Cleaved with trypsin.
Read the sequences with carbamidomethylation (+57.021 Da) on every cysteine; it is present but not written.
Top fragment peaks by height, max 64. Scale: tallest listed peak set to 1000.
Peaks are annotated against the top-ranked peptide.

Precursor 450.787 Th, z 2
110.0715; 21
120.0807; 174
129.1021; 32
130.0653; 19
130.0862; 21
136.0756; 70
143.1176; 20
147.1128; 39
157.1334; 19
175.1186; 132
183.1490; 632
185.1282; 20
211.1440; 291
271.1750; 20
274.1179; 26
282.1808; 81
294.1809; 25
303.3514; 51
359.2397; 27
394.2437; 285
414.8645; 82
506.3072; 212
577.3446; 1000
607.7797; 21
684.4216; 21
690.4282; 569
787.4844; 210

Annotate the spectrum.
imm(F) at 120.0807, IA-CO internal at 157.1334, y1 at 175.1186, a2 at 183.1490, IA internal at 185.1282, b2 at 211.1440, y2-NH3 at 271.1750, PIA internal at 282.1808, y3 at 359.2397, y7 2+ at 394.2437, y4 at 506.3072, y5 at 577.3446, y6 at 690.4282, y7 at 787.4844

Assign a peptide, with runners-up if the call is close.
LPIAFALR (99%)

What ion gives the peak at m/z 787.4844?
Peak at m/z 787.4844, assigned y7: the last 7 residues (PIAFALR), charge 1+.

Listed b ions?
b2.

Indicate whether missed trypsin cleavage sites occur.
No site was missed.